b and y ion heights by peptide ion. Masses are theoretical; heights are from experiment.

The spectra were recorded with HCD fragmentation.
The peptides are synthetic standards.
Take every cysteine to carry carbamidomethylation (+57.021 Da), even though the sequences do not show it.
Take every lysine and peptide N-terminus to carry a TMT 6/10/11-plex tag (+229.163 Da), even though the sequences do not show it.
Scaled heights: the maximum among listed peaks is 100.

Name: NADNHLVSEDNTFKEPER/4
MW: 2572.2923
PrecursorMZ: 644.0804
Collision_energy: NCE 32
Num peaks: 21
175.1190 5 y1+
391.1931 51 b5++
401.2143 7 y3+
447.7352 19 b6++
497.2694 7 b7++
530.2772 18 b3+
540.7854 1 b8++
568.3191 1 y7++
625.3406 15 y8++
644.0004 10 y14+++
644.3201 100 b4+
662.8202 2 b10++
682.0148 6 y15+++
682.8540 5 y9++
725.0357 1 b15+++
747.3753 6 y10++
781.3790 10 b5+
790.8914 45 y11++
800.4008 1 b17+++
840.4255 73 y12++
896.9676 24 y13++

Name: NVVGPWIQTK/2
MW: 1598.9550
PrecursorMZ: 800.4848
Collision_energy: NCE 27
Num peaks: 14
344.2131 27 b1+
376.2757 49 y1+
443.2816 65 b2+
477.3234 29 y2+
542.3500 100 b3+
599.3714 42 b4+
605.3820 39 y3+
628.8818 11 y9++
995.5876 20 b7+
1001.5981 36 y6+
1058.6196 74 y7+
1123.6461 12 b8+
1157.6880 35 y8+
1256.7565 10 y9+

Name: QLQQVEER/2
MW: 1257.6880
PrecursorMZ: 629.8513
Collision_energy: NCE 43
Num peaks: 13
175.1190 100 y1+
304.1616 83 y2+
358.2288 84 b1+
433.2041 6 y3+
471.3128 49 b2+
532.2725 8 y4+
599.3714 52 b3+
660.3311 7 y5+
727.4300 52 b4+
788.3897 10 y6+
826.4984 12 b5+
901.4738 18 y7+
955.5410 11 b6+

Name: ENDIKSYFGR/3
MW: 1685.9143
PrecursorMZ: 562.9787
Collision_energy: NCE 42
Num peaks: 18
175.1190 48 y1+
232.1404 12 y2+
359.2128 22 b1+
379.2088 11 y3+
473.2557 14 b2+
493.7847 9 y6++
529.8160 39 b5++
542.2722 11 y4+
550.3267 68 y7++
573.3320 41 b6++
588.2827 100 b3+
607.8402 6 y8++
629.3042 22 y5+
654.8636 20 b7++
664.8616 15 y9++
701.3668 14 b4+
728.3978 5 b8++
986.5621 2 y6+

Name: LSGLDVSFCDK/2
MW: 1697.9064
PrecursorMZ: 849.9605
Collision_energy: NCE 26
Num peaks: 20
343.2543 43 b1+
376.2757 100 y1+
430.2863 16 b2+
487.3078 9 b3+
491.3027 10 y2+
600.3918 18 b4+
651.3333 15 y3+
715.4188 86 b5+
798.4017 15 y4+
814.4872 25 b6+
885.4338 35 y5+
901.5192 12 b7+
984.5022 64 y6+
1048.5876 8 b8+
1099.5292 18 y7+
1208.6183 5 b9+
1212.6132 6 y8+
1269.6346 16 y9+
1323.6453 65 b10+
1356.6666 41 y10+

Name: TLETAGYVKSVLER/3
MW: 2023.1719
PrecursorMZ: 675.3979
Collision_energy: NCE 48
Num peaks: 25
175.1190 100 y1+
304.1616 9 y2+
331.2179 61 b1+
417.2456 8 y3+
444.3019 27 b2+
480.8056 1 y6++
516.3140 5 y4+
530.3398 2 y7++
573.3445 37 b3+
603.3461 10 y5+
611.8715 2 y8++
674.3922 21 b4+
675.9008 2 y10++
711.4238 4 b9++
726.4246 2 y11++
745.4293 10 b5+
754.9399 1 b10++
802.4508 27 b6+
804.4741 4 b11++
960.6039 3 y6+
965.5141 9 b7+
1059.6724 2 y7+
1064.5825 4 b8+
1279.7572 3 y9+
1350.7943 2 y10+

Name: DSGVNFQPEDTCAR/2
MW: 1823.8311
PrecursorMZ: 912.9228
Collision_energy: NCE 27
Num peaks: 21
175.1190 17 y1+
246.1561 4 y2+
345.1971 45 b1+
406.1867 4 y3+
432.2292 13 b2+
489.2506 10 b3+
507.2344 100 y4+
588.3190 29 b4+
622.2614 19 y5+
702.3620 22 b5+
848.3567 66 y7+
849.4304 27 b6+
976.4153 13 y8+
977.4890 67 b7+
1123.4836 8 y9+
1203.5844 10 b9+
1237.5266 13 y10+
1318.6113 31 b10+
1336.5950 3 y11+
1393.6165 4 y12+
1480.6486 10 y13+

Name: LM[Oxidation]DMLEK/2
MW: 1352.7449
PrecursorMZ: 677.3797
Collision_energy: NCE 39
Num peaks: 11
343.2543 89 b1+
376.2757 100 y1+
490.2897 7 b2+
505.3183 51 y2+
605.3166 28 b3+
618.4024 31 y3+
736.3571 5 b4+
749.4429 77 y4+
849.4412 4 b5+
864.4698 22 y5+
1011.5052 3 y6+

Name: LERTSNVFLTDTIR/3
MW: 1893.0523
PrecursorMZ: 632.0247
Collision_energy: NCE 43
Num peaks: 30
175.1190 100 y1+
288.2030 11 y2+
314.7026 9 b3++
343.2543 15 b1+
365.2265 3 b4++
389.2507 81 y3+
408.7425 4 b5++
465.7639 29 b6++
472.2969 15 b2+
504.2776 9 y4+
515.2982 27 b7++
588.8323 31 b8++
605.3253 19 y5+
645.3744 12 b9++
695.8983 3 b10++
711.8886 2 y12++
718.4094 16 y6+
753.4117 20 b11++
776.4099 1 y13++
803.9355 2 b12++
816.4777 1 b5+
860.4776 2 b13++
865.4778 15 y7+
930.5206 5 b6+
964.5462 4 y8+
1029.5890 3 b7+
1078.5891 2 y9+
1165.6212 3 y10+
1176.6575 2 b8+
1266.6688 2 y11+

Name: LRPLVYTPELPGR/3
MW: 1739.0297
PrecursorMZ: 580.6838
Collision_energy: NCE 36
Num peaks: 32
165.1002 1 y3++
175.1190 33 y1+
232.1404 1 y2+
250.1813 10 b2++
298.7077 2 b3++
329.1932 26 y3+
334.6899 31 y6++
343.2543 6 b1+
355.2498 9 b4++
385.2138 4 y7++
404.7840 13 b5++
442.2773 45 y4+
486.3156 26 b6++
499.3554 6 b2+
536.8395 39 b7++
571.3198 17 y5+
585.3658 3 b8++
649.8871 80 b9++
668.3726 100 y6+
706.4291 27 b10++
709.4922 2 b4+
769.4203 25 y7+
783.4663 8 b12++
808.5606 8 b5+
932.4836 26 y8+
971.6240 9 b6+
1031.5520 8 y9+
1072.6716 12 b7+
1144.6361 2 y10+
1241.6888 14 y11+
1298.7670 10 b9+
1411.8511 2 b10+

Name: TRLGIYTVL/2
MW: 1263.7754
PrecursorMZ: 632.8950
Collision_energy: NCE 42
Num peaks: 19
132.1019 31 y1+
231.1703 41 y2+
329.2159 46 b4++
331.2179 11 b1+
332.2180 2 y3+
385.7579 41 b5++
467.2896 99 b6++
467.7896 37 y8++
487.3190 14 b2+
517.8134 100 b7++
567.3477 20 b8++
600.4031 4 b3+
657.4245 14 b4+
770.5086 27 b5+
778.4709 1 y7+
933.5719 19 b6+
934.5720 10 y8+
1034.6196 18 b7+
1133.6880 1 b8+

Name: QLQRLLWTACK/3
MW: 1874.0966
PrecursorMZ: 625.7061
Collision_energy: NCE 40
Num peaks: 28
268.6568 4 y2++
358.2288 71 b1+
376.2757 72 y1+
378.2399 48 b4++
434.7820 14 b5++
471.3128 63 b2+
491.3240 15 b6++
536.3064 80 y2+
584.3636 16 b7++
599.3714 32 b3+
607.3435 86 y3+
634.8875 9 b8++
670.4060 13 b9++
702.9028 6 y9++
708.3912 100 y4+
750.4213 11 b10++
755.4725 11 b4+
759.4448 46 y10++
868.5566 8 b5+
894.4705 51 y5+
981.6407 13 b6+
1007.5546 20 y6+
1120.6387 14 y7+
1167.7200 7 b7+
1268.7677 7 b8+
1339.8048 8 b9+
1499.8354 3 b10+
1517.8823 9 y10+